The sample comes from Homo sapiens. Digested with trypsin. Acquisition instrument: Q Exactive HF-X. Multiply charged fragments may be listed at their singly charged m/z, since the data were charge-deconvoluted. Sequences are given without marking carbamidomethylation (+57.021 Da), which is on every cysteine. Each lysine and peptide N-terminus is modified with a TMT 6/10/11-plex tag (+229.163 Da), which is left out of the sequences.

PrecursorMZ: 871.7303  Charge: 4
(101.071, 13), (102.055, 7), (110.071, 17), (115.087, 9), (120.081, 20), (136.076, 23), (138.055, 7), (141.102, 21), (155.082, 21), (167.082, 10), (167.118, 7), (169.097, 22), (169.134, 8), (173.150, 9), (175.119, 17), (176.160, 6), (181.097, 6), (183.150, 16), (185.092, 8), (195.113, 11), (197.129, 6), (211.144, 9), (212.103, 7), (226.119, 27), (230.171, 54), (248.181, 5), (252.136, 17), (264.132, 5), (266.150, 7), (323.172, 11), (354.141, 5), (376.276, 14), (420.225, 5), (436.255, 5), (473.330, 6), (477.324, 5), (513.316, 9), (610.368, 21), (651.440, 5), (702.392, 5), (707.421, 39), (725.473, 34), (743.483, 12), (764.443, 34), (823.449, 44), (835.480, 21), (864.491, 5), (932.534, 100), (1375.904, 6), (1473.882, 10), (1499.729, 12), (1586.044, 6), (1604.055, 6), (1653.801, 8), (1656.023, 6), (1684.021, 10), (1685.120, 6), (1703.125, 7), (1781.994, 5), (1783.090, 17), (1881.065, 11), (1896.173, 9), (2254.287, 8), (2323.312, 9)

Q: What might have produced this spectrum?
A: S(+79.97)KS(+79.97)PPKVPIVIQDDSLPAGPPPQIR
Certainty: 99%
Runners-up: nothing close

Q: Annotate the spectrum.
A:
101.071,immonium Q
175.119,y(1)
226.119,internal-PAG
230.171,tag ion
252.136,internal-GPP
323.172,internal-PPQ
420.225,internal-PPPQ
436.255,internal-PPQI
513.316,y(4)
610.368,y(5)
651.440,internal-PPKV
707.421,y(6)
764.443,y(7)
823.449,b(3)-H3PO4
835.480,y(8)
932.534,y(9)
1473.882,b(7)-H3PO4
1684.021,b(9)-H3PO4
1781.994,b(9)
1783.090,b(10)-H3PO4
1881.065,b(10)
1896.173,b(11)-H3PO4
2254.287,b(14)-H3PO4

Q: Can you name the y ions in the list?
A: y1, y4, y5, y6, y7, y8 and y9.

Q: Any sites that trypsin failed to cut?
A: 2 missed: after K2 and K6.